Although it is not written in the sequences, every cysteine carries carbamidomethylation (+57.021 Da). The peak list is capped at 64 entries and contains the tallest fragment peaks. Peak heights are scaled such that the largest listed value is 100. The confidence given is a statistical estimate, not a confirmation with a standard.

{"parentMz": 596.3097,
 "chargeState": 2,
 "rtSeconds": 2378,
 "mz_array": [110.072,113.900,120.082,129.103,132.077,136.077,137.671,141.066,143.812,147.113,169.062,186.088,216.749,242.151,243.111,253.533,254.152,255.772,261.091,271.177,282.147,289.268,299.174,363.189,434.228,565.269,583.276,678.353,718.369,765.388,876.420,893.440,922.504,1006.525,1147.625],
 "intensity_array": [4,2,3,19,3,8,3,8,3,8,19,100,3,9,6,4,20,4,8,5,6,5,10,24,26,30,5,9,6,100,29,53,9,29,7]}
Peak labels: 129.103 [y1-H2O]; 147.113 [y1]; 169.062 [b2-NH3]; 186.088 [b2]; 242.151 [int(IQ)]; 271.177 [a3]; 282.147 [b3-NH3]; 299.174 [b3]; 363.189 [y3]; 434.228 [y4]; 565.269 [y5]; 678.353 [y6]; 765.388 [y7]; 876.420 [y8-NH3]; 893.440 [y8]; 1006.525 [y9]
ID: ANIQSIMASEK
Confidence: 0.99
Modifications: none
Chemical formula: C49H86N14O18S
Monoisotopic mass: 1190.5965 Da
Explained intensity: 81%
Backbone bonds with an ion: 8 of 10
Protein match: Exocyst complex component 1 (EXOC1, Q9NV70)
Protein positions: 202-212
Organism: Homo sapiens
Neutral mass: 1190.605 Da
Order taken from the database: A1-N2, S9-E10

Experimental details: The sample was taken from Homo sapiens. Fragmentation was carried out by HCD.